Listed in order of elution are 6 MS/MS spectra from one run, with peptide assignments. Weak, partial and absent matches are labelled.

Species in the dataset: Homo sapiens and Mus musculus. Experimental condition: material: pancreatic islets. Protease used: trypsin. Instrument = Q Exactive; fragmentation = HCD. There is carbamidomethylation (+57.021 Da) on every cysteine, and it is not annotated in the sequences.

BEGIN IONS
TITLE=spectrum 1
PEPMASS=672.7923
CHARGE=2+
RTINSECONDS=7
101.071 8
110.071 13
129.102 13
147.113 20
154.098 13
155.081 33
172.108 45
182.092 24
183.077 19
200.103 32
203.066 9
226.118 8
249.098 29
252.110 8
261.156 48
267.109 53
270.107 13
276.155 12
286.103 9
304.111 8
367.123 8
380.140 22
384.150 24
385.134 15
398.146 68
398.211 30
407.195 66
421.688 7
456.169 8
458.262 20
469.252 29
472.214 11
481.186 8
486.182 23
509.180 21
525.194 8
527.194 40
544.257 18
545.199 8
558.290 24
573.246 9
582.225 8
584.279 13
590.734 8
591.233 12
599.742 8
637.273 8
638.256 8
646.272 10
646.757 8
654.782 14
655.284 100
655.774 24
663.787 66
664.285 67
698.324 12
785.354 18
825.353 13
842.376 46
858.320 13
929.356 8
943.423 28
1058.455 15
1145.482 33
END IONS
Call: QASDTGSNDAHNK
Certainty: 99%
Not ruled out: none
Calculated mass: 1343.5702 Da
Precursor error: -0.1 ppm
Bonds covered: 11 of 12
Identified fragments:
y1	147.113
y2	261.156
y3	398.211
y4	469.252
y5	584.279
y6	698.324
y7	785.354
y8	842.376
y8++	421.688
y9	943.423
y9++	472.214
y10	1058.455
y11	1145.482
y11++	573.246
b2	200.103
b12++	599.742
y1-H2O	129.102
y8-NH3	825.353
b2-H2O	182.092
b2-NH3	183.077
b3-NH3	270.107
b4-H2O	384.150
b4-NH3	385.134
b5-NH3	486.182
b9-H2O	858.320
b10-H2O	929.356
b12-H2O++	590.734
a1	101.071
a2	172.108
p-H2O++	663.787
p-NH3++	664.285
internal SD	203.066
internal HN	252.110
internal SDT-H2O	286.103
internal SDT	304.111
imm(H)	110.071

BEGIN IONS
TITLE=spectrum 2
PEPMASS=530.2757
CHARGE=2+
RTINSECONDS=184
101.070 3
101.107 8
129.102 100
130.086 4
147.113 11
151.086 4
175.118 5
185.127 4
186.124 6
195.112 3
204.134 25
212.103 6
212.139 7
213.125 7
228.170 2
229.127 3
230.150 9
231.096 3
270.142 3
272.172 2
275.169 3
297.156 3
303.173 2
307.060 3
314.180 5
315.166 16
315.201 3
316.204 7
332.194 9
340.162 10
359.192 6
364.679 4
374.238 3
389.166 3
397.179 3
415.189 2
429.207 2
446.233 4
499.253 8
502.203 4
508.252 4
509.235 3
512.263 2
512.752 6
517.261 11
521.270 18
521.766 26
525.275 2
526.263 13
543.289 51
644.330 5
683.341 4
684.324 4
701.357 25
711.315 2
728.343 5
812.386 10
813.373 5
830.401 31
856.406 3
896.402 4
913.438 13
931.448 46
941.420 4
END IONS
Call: KTEGTPNQGK
Certainty: 99%
Not ruled out: none
Calculated mass: 1058.5356 Da
Precursor error: +1.1 ppm
Bonds covered: 9 of 9
Identified fragments:
y1	147.113
y2	204.134
y3	332.194
y4	446.233
y5	543.289
y6	644.330
y7	701.357
y8	830.401
y9	931.448
b2	230.150
b3	359.192
b5	517.261
b7++	364.679
b9	913.438
y1-H2O	129.102
y1-NH3	130.086
y2-H2O	186.124
y3-H2O	314.180
y3-NH3	315.166
y4-NH3	429.207
y5-NH3	526.263
y7-H2O	683.341
y7-NH3	684.324
y8-H2O	812.386
y8-NH3	813.373
b2-H2O	212.139
b2-NH3	213.125
b5-H2O	499.253
b9-NH3	896.402
a1	101.107
p-H2O++	521.270
p-NH3++	521.766
internal PN	212.103
internal TE	231.096
internal PNQ	340.162
internal TEGT	389.166
imm(Q)	101.070

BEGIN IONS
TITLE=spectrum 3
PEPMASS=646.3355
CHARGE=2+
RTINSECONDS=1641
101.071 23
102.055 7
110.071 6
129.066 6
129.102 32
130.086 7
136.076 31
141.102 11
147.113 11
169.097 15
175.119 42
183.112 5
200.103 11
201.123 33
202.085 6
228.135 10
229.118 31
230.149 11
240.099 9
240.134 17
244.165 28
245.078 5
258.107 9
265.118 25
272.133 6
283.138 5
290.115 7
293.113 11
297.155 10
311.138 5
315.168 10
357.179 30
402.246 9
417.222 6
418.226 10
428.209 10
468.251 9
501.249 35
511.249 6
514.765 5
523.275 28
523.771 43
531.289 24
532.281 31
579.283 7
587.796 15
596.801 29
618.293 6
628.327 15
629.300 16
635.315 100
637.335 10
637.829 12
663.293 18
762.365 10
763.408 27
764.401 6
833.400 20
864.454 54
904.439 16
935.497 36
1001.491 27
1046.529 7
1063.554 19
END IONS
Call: VEQATKPSFER
Certainty: 99%
Not ruled out: none
Calculated mass: 1290.6568 Da
Precursor error: -0.3 ppm
Bonds covered: 7 of 10
Identified fragments:
y1	175.119
y5	635.315
y6	763.408
y7	864.454
y8	935.497
y8++	468.251
y9	1063.554
y9++	532.281
y10++	596.801
b2	229.118
b3	357.179
b4	428.209
y5-NH3	618.293
y9-NH3	1046.529
y9-H2O++	523.275
y9-NH3++	523.771
y10-H2O++	587.796
b5-H2O	511.249
a2	201.123
p-H2O++	637.335
p-NH3++	637.829
internal QA	200.103
internal TK	230.149
internal EQ-H2O	240.099
internal EQ	258.107
imm(Q)	101.071
imm(E)	102.055
Probable co-eluting peptide: YEPAAVSEQGDK/2 at m/z 647.30, with y1 147.113, b2 293.113, y6 663.293, y7 762.365, y8 833.400, y9 904.439, y10 1001.491

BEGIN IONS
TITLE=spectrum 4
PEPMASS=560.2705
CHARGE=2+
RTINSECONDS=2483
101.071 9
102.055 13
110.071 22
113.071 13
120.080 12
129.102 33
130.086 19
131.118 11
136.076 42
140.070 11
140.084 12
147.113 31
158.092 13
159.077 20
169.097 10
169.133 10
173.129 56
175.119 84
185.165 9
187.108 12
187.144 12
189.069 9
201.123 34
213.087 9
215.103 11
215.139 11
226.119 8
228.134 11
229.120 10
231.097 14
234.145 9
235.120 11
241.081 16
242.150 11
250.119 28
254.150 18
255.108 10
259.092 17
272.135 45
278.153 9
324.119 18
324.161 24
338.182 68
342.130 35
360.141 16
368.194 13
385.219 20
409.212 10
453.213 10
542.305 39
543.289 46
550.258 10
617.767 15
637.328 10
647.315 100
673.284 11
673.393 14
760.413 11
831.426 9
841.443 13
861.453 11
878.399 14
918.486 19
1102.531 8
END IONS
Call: EETIPPDYR
Certainty: 99%
Not ruled out: none
Calculated mass: 1118.5244 Da
Precursor error: +1.8 ppm
Bonds covered: 7 of 8
Identified fragments:
y1	175.119
y2	338.182
y3	453.213
y4	550.258
y5	647.315
y5++	324.161
y7	861.453
b2	259.092
b3	360.141
y1-NH3	158.092
b2-H2O	241.081
b3-H2O	342.130
a1	102.055
a2	231.097
imm(Y)	136.076

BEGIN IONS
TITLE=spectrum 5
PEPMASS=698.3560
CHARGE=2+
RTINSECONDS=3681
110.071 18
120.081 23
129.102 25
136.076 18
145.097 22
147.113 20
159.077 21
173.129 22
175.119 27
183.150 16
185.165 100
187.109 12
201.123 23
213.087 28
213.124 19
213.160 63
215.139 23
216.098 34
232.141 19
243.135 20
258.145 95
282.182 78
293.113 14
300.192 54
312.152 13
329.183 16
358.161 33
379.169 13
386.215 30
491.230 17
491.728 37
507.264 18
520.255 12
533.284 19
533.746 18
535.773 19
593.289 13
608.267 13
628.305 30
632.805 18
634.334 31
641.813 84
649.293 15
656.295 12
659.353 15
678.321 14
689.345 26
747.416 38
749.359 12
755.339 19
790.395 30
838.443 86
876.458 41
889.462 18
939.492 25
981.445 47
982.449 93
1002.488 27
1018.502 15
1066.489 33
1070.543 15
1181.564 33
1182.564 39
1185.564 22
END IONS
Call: LPDGHELTFPNR
Certainty: 99%
Not ruled out: none
Calculated mass: 1394.6943 Da
Precursor error: +2.3 ppm
Bonds covered: 10 of 11
Identified fragments:
y1	175.119
y3	386.215
y4	533.284
y5	634.334
y6	747.416
y7	876.458
y8++	507.264
y9	1070.543
y9++	535.773
y10	1185.564
y10++	593.289
y11++	641.813
b5	520.255
b6	649.293
y11-H2O++	632.805
a2	183.150
p-H2O++	689.345
imm(H)	110.071
imm(F)	120.081

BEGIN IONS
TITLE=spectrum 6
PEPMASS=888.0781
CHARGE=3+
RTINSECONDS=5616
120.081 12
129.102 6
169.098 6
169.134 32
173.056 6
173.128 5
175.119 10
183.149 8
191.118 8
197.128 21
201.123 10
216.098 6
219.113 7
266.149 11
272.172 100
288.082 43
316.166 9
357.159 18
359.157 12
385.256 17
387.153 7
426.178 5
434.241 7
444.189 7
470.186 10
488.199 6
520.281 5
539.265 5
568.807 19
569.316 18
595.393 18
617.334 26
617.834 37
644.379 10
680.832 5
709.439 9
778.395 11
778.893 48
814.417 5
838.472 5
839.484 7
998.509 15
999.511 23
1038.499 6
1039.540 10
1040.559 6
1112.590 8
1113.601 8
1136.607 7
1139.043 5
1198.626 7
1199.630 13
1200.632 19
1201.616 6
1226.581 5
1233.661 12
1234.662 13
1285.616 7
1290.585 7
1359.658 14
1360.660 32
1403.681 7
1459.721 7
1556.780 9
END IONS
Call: DGDVTVTNDGATILSMM[Oxidation]DVDHQIAK
Certainty: 45%
Not ruled out: DGDVTVTNDGATILSM[Oxidation]MDVDHQIAK [40%]
Too few site-determining ions to place the modification firmly.
Identified fragments (first sequence):
y11	1290.585
y12	1403.681
y19++	1038.499
b2	173.056
b3	288.082
b4	387.153
b5	488.199
y1-H2O	129.102
y2-NH3	201.123
y11-CH4SO	1226.581
b5-H2O	470.186
a4	359.157
Probable co-eluting peptide: FAPVCSICENPIIPR/2 at m/z 886.95, with y1 175.119, b2 219.113, y2 272.172, b3 316.166, y3 385.256, y5 595.393, y6 709.439, y8 998.509, y10 1198.626